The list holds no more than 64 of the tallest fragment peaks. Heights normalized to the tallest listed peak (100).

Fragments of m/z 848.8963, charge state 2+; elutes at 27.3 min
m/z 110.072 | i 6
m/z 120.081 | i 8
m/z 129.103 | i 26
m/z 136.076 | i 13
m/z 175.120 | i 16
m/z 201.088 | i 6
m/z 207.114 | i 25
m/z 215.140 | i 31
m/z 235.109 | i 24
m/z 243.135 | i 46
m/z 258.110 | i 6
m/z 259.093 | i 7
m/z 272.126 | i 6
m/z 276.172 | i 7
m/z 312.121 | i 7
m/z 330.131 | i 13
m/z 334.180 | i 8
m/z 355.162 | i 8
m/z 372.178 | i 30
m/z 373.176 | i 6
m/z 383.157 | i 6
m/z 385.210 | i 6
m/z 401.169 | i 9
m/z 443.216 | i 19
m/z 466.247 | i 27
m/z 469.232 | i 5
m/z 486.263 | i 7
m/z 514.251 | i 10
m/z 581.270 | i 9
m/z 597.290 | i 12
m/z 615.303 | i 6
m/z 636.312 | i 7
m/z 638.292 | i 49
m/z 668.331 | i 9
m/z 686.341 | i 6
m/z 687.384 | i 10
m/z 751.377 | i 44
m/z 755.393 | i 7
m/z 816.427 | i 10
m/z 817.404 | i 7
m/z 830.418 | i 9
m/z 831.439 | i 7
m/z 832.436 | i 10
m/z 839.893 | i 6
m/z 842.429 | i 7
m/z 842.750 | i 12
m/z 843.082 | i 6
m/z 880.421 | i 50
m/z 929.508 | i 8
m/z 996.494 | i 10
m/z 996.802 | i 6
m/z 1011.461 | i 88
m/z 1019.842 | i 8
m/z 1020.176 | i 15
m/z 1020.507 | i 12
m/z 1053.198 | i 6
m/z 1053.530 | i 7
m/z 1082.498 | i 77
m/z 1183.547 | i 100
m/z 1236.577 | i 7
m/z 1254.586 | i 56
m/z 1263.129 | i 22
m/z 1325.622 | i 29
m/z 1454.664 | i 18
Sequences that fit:
- LEEAATAMELGDYQR (very likely)
Modified residues: none | Mass error: +0.4 ppm | Share of listed intensity explained: 71% | Cleavages seen: 12 of 14 | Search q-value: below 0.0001 | Protein: Ancillary SecYEG translocon subunit/Cell division coordinator CpoB TPR domain-containing protein (DVU_1952, Q72AP0) | Protein positions: 111-125 | Residues the ladder does not order: L1-E2, Y13-Q14
Interpreted peaks: y10+ (1183.547), y8+ (1011.461), y9+ (1082.498), y11+ (1254.586), y7+ (880.421), y5+ (638.292), b2+ (243.135), y6+ (751.377), a2+ (215.140), b3+ (372.178), y12+ (1325.622), y3+ (466.247), b4+ (443.216), y13+ (1454.664), y1+ (175.120), immonium Y (136.076), EEA internal (330.131), b6-H2O+ (597.290), b5+ (514.251), b7-H2O+ (668.331), EEAA internal (401.169), y4+ (581.270), y11-H2O+ (1236.577), EEA-H2O internal (312.121), EE internal (259.093), b7+ (686.341), EAAT internal (373.176), b6+ (615.303), EAA internal (272.126), EA internal (201.088), precursor-H2O++ (839.893)
Likely interfering peptide: AYVAGEFKPNAGAHSGRDWGKFDIEAEVVNR, charge 4, m/z 848.43; its peaks: b2+ (235.109), b3+ (334.180), y6+ (687.384), y7+ (816.427), y8+ (929.508)

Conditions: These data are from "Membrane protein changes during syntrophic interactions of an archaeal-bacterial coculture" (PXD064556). The study's record names Nitratidesulfovibrio vulgaris str. Hildenborough and Methanococcus maripaludis S2. Recorded for this sample: material: whole cells; medium: CCMA medium, anaerobic, 37 °C; time: stationary phase. The peptides result from digestion with trypsin. Run on Orbitrap Exploris 480, fragmented with HCD.